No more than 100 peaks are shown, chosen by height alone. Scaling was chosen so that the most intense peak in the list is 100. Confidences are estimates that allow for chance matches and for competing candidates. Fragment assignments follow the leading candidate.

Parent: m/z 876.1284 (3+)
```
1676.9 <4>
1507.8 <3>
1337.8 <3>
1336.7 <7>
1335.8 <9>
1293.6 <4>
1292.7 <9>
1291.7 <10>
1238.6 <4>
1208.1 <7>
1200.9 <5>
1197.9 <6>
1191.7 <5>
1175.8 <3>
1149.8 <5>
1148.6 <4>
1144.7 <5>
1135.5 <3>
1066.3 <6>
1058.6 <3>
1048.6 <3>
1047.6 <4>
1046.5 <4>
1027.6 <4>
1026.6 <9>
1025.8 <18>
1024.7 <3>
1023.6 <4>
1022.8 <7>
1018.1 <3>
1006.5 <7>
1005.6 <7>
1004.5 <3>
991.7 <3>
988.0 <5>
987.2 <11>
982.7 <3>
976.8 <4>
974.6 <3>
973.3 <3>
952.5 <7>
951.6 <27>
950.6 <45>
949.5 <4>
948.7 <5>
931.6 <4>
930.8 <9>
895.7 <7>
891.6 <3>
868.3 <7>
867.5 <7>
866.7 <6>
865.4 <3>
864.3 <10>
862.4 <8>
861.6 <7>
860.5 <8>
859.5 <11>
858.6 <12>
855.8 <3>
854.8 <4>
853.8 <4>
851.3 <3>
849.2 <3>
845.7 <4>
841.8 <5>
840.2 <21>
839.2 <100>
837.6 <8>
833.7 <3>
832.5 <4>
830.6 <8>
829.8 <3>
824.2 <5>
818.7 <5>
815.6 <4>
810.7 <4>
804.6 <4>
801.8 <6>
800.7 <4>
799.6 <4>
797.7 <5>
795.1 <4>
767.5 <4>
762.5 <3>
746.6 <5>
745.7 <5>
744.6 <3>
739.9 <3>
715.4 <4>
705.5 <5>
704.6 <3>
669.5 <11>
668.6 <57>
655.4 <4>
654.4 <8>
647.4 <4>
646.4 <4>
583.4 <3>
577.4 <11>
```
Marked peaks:
* 583.4 = y5
* 654.4 = y6 +A
* 767.5 = y7 +I
* 1238.6 = y11
* 1335.8 = y12 +P
* 668.6 = y12^2+
* 1676.9 = y15 +PDE
* 839.2 = y15^2+
* 1025.8 = y18^2+ +PYL
* 577.4 = b5
* 837.6 = b7 +PY
* 950.6 = b8 +L
* 1291.7 = b11 +PDE
* 930.8 = b16^2+
* 987.2 = b17^2+ +I
* 655.4 = y6 M+1
* 951.6 = b8 M+1
* 1292.7 = b11 M+1
* 1336.7 = y12 M+1
Suggested sequence: HLVQVPYLPDEPPNFLIASDFSK
Conf.: 90%
Next best: n/a
Mods: none | Elemental formula: C124H184N28O35 | Error: +5.9 ppm | Share of listed intensity explained: 46% | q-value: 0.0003 | Observed mass: 2625.363 Da

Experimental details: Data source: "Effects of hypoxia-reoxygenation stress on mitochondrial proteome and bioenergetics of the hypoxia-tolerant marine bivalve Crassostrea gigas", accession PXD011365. This one is from Magallana gigas. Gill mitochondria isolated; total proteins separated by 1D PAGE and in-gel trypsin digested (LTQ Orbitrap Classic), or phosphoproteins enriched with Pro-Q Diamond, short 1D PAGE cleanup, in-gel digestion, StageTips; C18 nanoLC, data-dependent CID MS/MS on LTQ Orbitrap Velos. The sample: material: gill mitochondria; extract: phosphoprotein-enriched mitochondrial proteins. Protein cleavage by trypsin. Fragment m/z values are accurate only to about 0.5.